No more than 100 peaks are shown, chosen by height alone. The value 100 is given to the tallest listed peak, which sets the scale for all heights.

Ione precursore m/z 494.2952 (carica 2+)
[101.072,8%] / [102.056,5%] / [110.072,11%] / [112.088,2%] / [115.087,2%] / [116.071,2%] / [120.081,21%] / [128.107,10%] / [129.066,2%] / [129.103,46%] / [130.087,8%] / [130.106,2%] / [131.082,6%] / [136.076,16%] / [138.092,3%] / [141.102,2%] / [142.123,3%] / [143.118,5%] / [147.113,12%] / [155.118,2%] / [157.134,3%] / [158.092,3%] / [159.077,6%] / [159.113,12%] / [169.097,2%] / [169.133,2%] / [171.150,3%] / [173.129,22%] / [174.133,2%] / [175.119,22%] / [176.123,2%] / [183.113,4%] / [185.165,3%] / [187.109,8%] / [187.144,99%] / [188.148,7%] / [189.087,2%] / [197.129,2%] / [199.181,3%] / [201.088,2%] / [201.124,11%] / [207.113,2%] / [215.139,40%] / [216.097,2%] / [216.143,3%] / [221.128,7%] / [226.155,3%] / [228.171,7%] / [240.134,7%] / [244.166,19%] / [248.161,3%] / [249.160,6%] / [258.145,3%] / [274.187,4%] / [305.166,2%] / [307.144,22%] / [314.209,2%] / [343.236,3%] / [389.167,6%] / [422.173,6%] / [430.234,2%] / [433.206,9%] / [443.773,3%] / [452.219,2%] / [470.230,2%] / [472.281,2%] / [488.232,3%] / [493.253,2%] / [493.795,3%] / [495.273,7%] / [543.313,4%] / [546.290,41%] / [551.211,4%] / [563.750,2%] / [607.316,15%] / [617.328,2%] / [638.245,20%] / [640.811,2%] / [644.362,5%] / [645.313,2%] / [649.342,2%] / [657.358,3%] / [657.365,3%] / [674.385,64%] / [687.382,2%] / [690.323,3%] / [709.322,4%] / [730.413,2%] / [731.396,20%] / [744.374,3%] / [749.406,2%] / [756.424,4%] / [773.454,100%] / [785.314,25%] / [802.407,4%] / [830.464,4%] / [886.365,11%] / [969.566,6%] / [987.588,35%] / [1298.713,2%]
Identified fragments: 102.056 (imm E), 112.088 (imm R-NH3), 158.092 (y1-NH3+), 175.119 (y1+), 176.123 (y1+ iso1), 187.144 (a2+), 188.148 (a2+ iso1), 197.129 (b2-H2O+), 215.139 (b2+), 216.143 (b2+ iso1), 228.171 (int VK), 314.209 (b3+), 433.206 (y3+), 443.773 (y7++), 546.290 (y4+), 657.358 (y5-NH3+), 674.385 (y5+), 756.424 (y6-NH3+), 773.454 (y6+), 987.588 (p+)
First choice: TIVKLEER, 0.99
Modifications: none | Molecular formula: C43H78N12O14 | Monoisotopic mass: 986.5760 Da | Mass error: -0.2 ppm | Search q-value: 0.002 | From protein: Cilia- and flagella-associated protein 36 (Tb10.70.1130, Q38B23) | Location: 226-233 | Observed mass: 986.576 Da | Order not shown by the fragments: none

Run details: The sample is from Trypanosoma brucei. The proteins had been digested by trypsin. Instrument used: Q Exactive. Fragments with a clear isotope pattern were recalculated as singly charged ions.